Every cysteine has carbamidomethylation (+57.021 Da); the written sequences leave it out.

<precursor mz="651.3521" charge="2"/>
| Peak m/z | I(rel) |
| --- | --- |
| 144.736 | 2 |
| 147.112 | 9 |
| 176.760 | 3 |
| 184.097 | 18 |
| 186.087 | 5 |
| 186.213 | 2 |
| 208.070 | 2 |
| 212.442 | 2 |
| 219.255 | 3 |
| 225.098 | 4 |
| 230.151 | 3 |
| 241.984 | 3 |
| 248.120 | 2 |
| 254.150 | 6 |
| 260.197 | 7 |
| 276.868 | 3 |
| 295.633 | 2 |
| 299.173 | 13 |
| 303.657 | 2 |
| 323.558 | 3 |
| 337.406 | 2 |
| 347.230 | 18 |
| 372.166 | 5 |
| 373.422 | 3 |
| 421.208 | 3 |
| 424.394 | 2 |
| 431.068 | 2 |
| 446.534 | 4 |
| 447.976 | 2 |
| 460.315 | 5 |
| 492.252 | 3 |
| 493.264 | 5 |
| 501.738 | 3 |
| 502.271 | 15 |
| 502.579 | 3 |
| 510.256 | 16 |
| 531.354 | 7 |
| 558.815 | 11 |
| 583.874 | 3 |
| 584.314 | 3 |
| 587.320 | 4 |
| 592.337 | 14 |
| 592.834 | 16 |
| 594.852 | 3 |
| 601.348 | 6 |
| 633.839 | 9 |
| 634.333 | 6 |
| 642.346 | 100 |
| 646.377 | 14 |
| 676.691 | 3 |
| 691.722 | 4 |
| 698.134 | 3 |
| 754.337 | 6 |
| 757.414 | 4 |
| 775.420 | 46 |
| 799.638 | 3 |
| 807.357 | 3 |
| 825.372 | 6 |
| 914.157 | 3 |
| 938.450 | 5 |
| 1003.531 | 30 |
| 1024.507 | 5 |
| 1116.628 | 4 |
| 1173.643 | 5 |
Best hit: QGIK(+100.02)EDALSLK
Estimated confidence: confident
Close rivals: none close
Chemical formula: C56H96N14O21
Calculated monoisotopic mass: 1300.6874 Da
Explained intensity: 66%
Bond coverage: 10 of 10
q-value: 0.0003
Taxon: Saccharomyces cerevisiae
Order taken from the database: none
Annotated peaks: 147.112 y1; 186.087 b2; 260.197 y2; 299.173 b3; 347.230 y3; 460.315 y4; 493.264 y8-H2O²⁺; 502.271 y8²⁺; 510.256 b4-NH3; 531.354 y5; 558.815 y9²⁺; 587.320 y10²⁺; 642.346 p-H2O²⁺; 646.377 y6; 754.337 b6-NH3; 757.414 y7-H2O; 775.420 y7; 825.372 b7-NH3; 938.450 b8-NH3; 1003.531 y8; 1024.507 b9-H2O; 1116.628 y9; 1173.643 y10

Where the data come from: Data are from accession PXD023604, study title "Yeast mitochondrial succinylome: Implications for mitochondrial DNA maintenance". Sample: Saccharomyces cerevisiae. Digestion of the proteins employed trypsin. The instrument in this experiment was LTQ Orbitrap Elite; ions were fragmented by HCD.